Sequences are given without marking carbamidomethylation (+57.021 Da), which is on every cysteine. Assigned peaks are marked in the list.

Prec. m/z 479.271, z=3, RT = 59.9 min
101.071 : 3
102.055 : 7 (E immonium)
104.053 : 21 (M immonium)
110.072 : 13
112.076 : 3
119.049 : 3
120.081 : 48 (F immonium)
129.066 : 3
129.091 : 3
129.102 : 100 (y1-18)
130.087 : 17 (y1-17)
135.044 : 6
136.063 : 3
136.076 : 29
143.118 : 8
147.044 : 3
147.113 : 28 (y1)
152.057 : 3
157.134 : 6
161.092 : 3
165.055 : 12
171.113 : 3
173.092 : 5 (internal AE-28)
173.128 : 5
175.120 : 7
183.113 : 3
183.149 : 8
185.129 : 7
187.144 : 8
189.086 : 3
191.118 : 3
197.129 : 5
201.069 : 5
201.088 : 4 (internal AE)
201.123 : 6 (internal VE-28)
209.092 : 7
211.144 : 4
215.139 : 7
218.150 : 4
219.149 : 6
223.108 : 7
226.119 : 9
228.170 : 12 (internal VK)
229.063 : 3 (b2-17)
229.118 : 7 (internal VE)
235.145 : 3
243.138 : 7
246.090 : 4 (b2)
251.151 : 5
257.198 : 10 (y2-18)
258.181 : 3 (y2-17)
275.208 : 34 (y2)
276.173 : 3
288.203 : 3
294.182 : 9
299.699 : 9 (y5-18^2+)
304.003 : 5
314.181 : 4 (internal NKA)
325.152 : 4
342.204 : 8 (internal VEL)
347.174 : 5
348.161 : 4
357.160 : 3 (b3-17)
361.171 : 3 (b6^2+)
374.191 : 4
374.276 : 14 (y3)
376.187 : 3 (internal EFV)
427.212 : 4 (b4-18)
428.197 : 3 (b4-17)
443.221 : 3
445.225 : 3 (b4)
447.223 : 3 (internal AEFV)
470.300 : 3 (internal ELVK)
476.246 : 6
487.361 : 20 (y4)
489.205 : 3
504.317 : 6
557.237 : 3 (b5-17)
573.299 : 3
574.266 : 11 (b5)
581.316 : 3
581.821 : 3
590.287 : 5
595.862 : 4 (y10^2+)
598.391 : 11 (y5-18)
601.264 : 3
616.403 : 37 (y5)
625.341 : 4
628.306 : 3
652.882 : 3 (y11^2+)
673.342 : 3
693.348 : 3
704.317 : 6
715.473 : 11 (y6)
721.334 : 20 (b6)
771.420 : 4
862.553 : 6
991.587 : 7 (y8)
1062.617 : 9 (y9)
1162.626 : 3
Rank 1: MNKAEFVELVKK (confidence 0.99)
Modifications: none
Monoisotopic mass: 1434.7905 Da
Explained intensity: 61%
Cleavages seen: 11 of 11
Source protein: DNA-binding protein HU (hup, A0AAI8QHU3)
Protein positions: 1-12
Protein's organism: Helicobacter cinaedi
Observed mass: 1434.791 Da
Order not fixed by the main ion series: none

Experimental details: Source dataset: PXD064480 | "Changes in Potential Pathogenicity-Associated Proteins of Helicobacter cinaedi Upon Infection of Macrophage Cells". The biological material was derived from Helicobacter cinaedi CCUG 18818 = ATCC BAA-847. Recorded for this sample: strain: ATCC BAA-847. The protease here was trypsin. Recorded on Q Exactive HF.